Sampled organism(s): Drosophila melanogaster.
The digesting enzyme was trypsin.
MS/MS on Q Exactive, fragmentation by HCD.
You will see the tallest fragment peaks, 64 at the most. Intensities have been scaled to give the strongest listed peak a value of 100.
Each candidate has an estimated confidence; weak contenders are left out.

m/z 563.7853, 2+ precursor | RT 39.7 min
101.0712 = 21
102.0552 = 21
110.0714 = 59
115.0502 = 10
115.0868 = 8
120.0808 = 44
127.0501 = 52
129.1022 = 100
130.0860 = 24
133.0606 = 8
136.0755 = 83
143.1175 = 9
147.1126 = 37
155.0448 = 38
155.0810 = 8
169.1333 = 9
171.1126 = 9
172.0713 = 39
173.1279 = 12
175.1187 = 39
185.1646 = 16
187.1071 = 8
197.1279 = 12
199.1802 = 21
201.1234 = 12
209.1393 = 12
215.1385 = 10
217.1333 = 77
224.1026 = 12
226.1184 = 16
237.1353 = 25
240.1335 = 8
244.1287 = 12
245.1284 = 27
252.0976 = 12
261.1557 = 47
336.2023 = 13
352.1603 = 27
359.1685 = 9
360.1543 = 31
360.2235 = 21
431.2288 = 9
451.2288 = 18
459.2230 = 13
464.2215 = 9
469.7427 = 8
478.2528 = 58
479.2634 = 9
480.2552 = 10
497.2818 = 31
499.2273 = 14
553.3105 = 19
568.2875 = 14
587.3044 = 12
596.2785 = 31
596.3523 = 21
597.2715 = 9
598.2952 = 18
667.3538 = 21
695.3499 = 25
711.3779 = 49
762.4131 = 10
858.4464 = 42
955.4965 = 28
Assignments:
110.0714: immonium H
120.0808: immonium F
129.1022: y1-H2O+
130.0860: y1-NH3+
147.1126: y1+
155.0448: b2-NH3+
172.0713: b2+
244.1287: y2-NH3+
252.0976: b3-NH3+
261.1557: y2+
336.2023: int(VHV)
352.1603: int(DVH)
359.1685: int(NPF)
360.1543: int(PFD)
360.2235: y3+
451.2288: int(DVHV)
459.2230: int(PFDV)
469.7427: y8-NH3++
478.2528: y8++
480.2552: y4-NH3+
497.2818: y4+
499.2273: int(FDVH)
596.2785: int(PFDVH)
596.3523: y5+
695.3499: int(PFDVHV)
711.3779: y6+
858.4464: y7+
955.4965: y8+
Possible identities:
1) GNPFDVHVNK 0.99
Chemical formula: C50H75N15O15; Calculated mass: 1125.5567 Da; Intensity explained: 56%; Source protein: Nucleolar protein 14 homolog (l(3)07882, Q9VEJ2); Position in protein: 36-45; Residues whose order the peaks leave open: G1-N2